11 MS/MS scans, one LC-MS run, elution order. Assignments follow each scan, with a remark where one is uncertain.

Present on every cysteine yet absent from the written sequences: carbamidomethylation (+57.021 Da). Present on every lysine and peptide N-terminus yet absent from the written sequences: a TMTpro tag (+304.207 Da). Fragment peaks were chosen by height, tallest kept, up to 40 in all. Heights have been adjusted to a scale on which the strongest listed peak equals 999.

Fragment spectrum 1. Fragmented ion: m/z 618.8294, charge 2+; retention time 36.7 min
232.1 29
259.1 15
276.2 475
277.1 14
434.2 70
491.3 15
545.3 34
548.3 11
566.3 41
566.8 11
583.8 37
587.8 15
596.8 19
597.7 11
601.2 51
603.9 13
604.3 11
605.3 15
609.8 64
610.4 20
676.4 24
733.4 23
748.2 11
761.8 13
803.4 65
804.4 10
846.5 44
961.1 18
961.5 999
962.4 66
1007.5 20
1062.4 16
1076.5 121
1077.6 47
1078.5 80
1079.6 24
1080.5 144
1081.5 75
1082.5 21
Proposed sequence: EGGGAGLDTR
Match confidence: 99%
Modifications: only the fixed ones; Intensity explained: 67%; Protein match: Multidrug resistance protein B (KY5_6679, A0A291QJJ1); Species: Streptomyces formicae; Neutral mass: 1235.644 Da; Order not fixed by the main ion series: T9-R10
Annotation:
276.2	y2
803.4	y9
434.2	b1
491.3	b2
548.3	b3
605.3	b4
676.4	b5
733.4	b6
846.5	b7
961.5	b8
609.8	precursor-H2O 2+
804.4	y9 isotope
962.4	b8 isotope

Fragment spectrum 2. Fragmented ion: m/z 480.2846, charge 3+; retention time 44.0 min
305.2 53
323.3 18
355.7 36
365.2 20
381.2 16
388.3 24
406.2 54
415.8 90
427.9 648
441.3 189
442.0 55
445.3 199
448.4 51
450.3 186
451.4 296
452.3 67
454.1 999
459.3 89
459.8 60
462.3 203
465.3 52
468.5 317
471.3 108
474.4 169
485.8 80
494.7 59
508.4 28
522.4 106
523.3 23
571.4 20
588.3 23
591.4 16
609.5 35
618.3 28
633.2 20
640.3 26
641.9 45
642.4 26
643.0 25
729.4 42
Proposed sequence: TPPETSAK
Match confidence: 99%
Modifications: only the fixed ones; Intensity explained: 35%; Protein match: Glycosyl hydrolase (KY5_7052c, A0A291QJS6); Species: Streptomyces formicae; Neutral mass: 1437.832 Da; Order not fixed by the main ion series: P3-E4
Annotation:
451.4	y1
522.4	y2
609.5	y3
355.7	y4 2+
468.5	y6 2+
406.2	b1
729.4	b4
415.8	b5 2+
459.3	b6 2+
450.3	b6-H2O 2+
485.8	b7-H2O 2+
474.4	precursor-H2O 3+
452.3	y1 isotope
523.3	y2 isotope

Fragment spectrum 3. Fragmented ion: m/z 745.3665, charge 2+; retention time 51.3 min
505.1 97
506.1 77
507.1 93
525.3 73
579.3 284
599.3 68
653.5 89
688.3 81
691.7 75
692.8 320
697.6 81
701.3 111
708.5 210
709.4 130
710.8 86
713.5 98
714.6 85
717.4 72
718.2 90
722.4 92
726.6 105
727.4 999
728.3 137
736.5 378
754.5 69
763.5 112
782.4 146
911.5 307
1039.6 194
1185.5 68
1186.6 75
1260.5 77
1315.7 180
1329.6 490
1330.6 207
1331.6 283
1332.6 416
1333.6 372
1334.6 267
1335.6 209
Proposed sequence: GYQEEGAFER
Match confidence: 99%
Modifications: only the fixed ones; Intensity explained: 27%; Protein match: HTH gntR-type domain-containing protein (KY5_7388c, A0A291QLL9); Species: Streptomyces formicae; Neutral mass: 1488.718 Da; Order not fixed by the main ion series: G1-Y2, G6-A7
Annotation:
579.3	y5
708.5	y6
525.3	b2
653.5	b3
782.4	b4
911.5	b5
1039.6	b7
1186.6	b8
1315.7	b9
754.5	a4
736.5	precursor-H2O 2+

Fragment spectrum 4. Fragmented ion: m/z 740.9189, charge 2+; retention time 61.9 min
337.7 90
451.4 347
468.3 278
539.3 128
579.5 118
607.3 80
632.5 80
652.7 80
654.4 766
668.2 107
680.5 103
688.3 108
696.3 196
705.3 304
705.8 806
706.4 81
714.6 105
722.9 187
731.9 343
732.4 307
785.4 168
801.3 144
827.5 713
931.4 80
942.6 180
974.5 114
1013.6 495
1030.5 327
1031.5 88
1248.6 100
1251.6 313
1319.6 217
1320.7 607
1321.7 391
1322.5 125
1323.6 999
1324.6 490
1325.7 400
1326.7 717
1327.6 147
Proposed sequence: YADFTQK
Match confidence: 99%
Modifications: only the fixed ones; Intensity explained: 34%; Protein match: Glyoxalase family protein (KY5_5806c, A0A291QH66); Species: Streptomyces formicae; Neutral mass: 1479.823 Da; Order not fixed by the main ion series: none
Annotation:
451.4	y1
579.5	y2
680.5	y3
827.5	y4
942.6	y5
1013.6	y6
468.3	b1
539.3	b2
654.4	b3
1030.5	b6
731.9	precursor-H2O 2+
1031.5	b6 isotope

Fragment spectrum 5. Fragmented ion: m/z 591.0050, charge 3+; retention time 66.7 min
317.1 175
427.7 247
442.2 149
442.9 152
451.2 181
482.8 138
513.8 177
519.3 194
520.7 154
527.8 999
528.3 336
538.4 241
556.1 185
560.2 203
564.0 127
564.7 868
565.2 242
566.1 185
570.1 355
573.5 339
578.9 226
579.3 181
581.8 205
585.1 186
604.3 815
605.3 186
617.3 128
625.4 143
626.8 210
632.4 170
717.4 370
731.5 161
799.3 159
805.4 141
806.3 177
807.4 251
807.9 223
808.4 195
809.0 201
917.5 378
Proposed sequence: VDLVGEHIGSTAIR
Match confidence: 99%
Modifications: only the fixed ones; Intensity explained: 44%; Neutral mass: 1769.993 Da; Order not fixed by the main ion series: V1-D2, G5-E6, G9-I13
Annotation:
604.3	y6
717.4	y7
427.7	y8 2+
520.7	y10 2+
570.1	y11 2+
626.8	y12 2+
519.3	b2
632.4	b3
731.5	b4
917.5	b6
527.8	b7 2+
799.3	b13 2+
442.2	y4-H2O
605.3	y6 isotope

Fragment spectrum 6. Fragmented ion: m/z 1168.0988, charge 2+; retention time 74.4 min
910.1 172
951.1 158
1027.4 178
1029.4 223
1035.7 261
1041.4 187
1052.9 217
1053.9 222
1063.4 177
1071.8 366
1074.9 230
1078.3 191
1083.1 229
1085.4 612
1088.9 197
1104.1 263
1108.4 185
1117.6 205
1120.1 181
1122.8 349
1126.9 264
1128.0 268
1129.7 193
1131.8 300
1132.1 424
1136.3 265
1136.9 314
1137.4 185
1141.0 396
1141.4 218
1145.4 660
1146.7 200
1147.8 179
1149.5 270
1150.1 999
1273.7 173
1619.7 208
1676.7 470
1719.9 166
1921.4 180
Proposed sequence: ALAVGCDVSDEAQVEAAVAR
Match confidence: 60%
Neutral mass: 2334.183 Da
Annotation:
1619.7	y15
1676.7	y16
1719.9	b14
1149.5	a9

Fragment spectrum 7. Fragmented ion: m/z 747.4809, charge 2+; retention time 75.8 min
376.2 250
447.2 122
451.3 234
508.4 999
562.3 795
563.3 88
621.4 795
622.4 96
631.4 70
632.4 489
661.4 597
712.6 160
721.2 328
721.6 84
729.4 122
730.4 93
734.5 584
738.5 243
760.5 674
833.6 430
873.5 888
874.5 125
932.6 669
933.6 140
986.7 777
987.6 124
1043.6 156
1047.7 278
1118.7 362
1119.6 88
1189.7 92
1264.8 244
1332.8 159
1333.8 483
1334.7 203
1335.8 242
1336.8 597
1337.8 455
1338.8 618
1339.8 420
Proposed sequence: AADVVILGK
Match confidence: 99%
Modifications: only the fixed ones; Intensity explained: 66%; Protein match: Glutamyl-tRNA(Gln) amidotransferase subunit A (gatA, A0A291QGR4); Species: Streptomyces formicae; Neutral mass: 1492.947 Da; Order not fixed by the main ion series: none
Annotation:
451.3	y1
508.4	y2
621.4	y3
734.5	y4
833.6	y5
932.6	y6
1047.7	y7
1118.7	y8
376.2	b1
447.2	b2
562.3	b3
661.4	b4
760.5	b5
873.5	b6
986.7	b7
1043.6	b8
738.5	precursor-H2O 2+
563.3	b3 isotope
622.4	y3 isotope
874.5	b6 isotope
933.6	y6 isotope
987.6	b7 isotope
1119.6	y8 isotope

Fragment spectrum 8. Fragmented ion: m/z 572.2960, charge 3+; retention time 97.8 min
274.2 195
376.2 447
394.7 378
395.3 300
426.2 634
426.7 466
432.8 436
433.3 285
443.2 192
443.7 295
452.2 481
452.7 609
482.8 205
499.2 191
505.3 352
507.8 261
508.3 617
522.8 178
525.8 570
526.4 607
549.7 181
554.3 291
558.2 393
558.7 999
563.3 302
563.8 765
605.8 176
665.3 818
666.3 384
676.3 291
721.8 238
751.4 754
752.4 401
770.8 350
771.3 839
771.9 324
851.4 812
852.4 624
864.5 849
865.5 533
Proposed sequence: VFEALWCCAVR
Match confidence: 99%
Modifications: only the fixed ones; Intensity explained: 45%; Protein match: Phenylpropionate dioxygenase-related ring-hydroxylating dioxygenase, large terminal subunit (KY5_1142, A0A291Q322); Species: Streptomyces formicae; Neutral mass: 1713.866 Da; Order not fixed by the main ion series: V1-A4, C8-A9
Annotation:
274.2	y2
505.3	y4
665.3	y5
851.4	y6
426.2	y6 2+
482.8	y7 2+
751.4	b4
864.5	b5
432.8	b5 2+
525.8	b6 2+
605.8	b7 2+
721.8	b9 2+
771.3	b10 2+
666.3	y5 isotope
752.4	b4 isotope
865.5	b5 isotope

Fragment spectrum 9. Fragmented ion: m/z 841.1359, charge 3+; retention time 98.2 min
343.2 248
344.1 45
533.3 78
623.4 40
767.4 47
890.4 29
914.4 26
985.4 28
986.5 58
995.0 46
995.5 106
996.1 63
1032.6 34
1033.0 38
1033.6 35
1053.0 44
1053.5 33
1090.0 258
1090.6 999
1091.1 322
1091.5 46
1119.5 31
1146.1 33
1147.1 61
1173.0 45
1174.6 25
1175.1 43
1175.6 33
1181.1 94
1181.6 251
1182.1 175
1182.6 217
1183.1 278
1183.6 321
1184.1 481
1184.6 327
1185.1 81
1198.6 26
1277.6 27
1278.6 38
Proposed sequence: LDSFFAYEQLLKDPAR
Match confidence: 90%
Modifications: only the fixed ones; Intensity explained: 31%; Protein match: Alpha-1,2-mannosidase (KY5_7375, A0A291QLQ2); Species: Streptomyces formicae; Neutral mass: 2520.386 Da; Order not fixed by the main ion series: L1-D2, S3-F4, Y7-E8, Q9-L11, P14-R16
Annotation:
343.2	y3
890.4	y5
995.5	y14 2+
533.3	b2
767.4	b4
914.4	b5
985.4	b6
1277.6	b8
1032.6	b12 2+
1090.6	b13 2+

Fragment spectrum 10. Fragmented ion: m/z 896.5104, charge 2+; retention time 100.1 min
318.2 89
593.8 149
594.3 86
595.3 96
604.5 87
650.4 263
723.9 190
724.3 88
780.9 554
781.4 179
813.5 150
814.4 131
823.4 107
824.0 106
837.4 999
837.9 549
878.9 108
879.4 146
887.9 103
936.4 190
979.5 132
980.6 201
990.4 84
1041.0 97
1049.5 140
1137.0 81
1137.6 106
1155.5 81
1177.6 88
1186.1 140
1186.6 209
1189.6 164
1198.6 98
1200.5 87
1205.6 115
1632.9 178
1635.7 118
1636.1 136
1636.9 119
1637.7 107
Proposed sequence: ALDLFDAFGSK
Match confidence: 90%
Modifications: only the fixed ones; Intensity explained: 8%; Protein match: Alpha/beta hydrolase (KY5_7500c, A0A291QLS6); Species: Streptomyces formicae; Neutral mass: 1791.006 Da; Order not fixed by the main ion series: A1-D3, L4-D6, A7-F8, G9-K11
Annotation:
595.3	y3
813.5	y5
604.5	b3
979.5	b6
724.3	y4-H2O

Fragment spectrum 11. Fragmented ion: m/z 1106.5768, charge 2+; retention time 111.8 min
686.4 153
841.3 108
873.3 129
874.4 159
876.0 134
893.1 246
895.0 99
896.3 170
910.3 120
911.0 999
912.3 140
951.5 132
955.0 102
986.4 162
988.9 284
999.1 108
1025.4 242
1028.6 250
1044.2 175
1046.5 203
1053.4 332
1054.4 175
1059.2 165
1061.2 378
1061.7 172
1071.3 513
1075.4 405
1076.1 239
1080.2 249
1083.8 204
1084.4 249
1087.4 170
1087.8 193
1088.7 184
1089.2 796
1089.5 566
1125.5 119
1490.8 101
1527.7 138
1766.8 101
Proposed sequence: AAFEGMLCGLGDALDVLR
Match confidence: 60%
Neutral mass: 2211.139 Da
Annotation:
686.4	y6
1028.6	y10
841.3	y8-NH3

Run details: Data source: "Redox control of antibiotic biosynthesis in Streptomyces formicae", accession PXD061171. The sample was obtained from Streptomyces formicae. Conditions of this sample: material: whole-cell biomass; medium: SFM agar; time: 5 days growth. The digesting enzyme was trypsin. Spectra from Orbitrap Eclipse, fragmentation method CID. MS2 resolution: low (0.5 m/z tolerance).